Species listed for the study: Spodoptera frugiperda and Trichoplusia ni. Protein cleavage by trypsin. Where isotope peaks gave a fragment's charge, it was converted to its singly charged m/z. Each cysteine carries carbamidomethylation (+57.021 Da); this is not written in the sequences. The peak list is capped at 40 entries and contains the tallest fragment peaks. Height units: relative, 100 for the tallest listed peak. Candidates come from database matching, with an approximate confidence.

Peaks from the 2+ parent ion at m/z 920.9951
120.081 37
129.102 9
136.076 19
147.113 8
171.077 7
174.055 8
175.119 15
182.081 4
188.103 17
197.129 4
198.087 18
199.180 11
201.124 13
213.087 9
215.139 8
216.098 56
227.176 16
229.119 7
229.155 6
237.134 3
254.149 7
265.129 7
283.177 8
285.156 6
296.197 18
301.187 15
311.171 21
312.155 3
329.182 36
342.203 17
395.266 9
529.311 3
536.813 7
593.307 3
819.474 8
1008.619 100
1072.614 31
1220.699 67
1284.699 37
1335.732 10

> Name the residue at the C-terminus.
It is arginine (R).

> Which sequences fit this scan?
  NTLLDPDPGVILSALM(+15.99)R	0.99

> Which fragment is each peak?
175.119 is y1+ | 188.103 is a2+ | 197.129 is internal TL-H2O | 198.087 is b2-H2O+ | 199.180 is internal LL-CO | 201.124 is internal LS | 213.087 is internal DP | 215.139 is internal TL | 216.098 is b2+ | 227.176 is internal LL | 229.119 is internal LD | 254.149 is internal PGV | 301.187 is a3+ | 311.171 is b3-H2O+ | 312.155 is b3-NH3+ | 329.182 is b3+ | 342.203 is internal LLD | 529.311 is y5-CH4SO+ | 536.813 is y10++ | 593.307 is y5+ | 819.474 is y7+ | 1008.619 is y10-CH4SO+ | 1072.614 is y10+ | 1220.699 is y12-CH4SO+ | 1284.699 is y12+ | 1335.732 is y13-CH4SO+

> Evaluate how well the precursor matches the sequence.
Against the calculated m/z of 920.9955, the error is -0.4 ppm.

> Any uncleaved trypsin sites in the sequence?
Count: 0.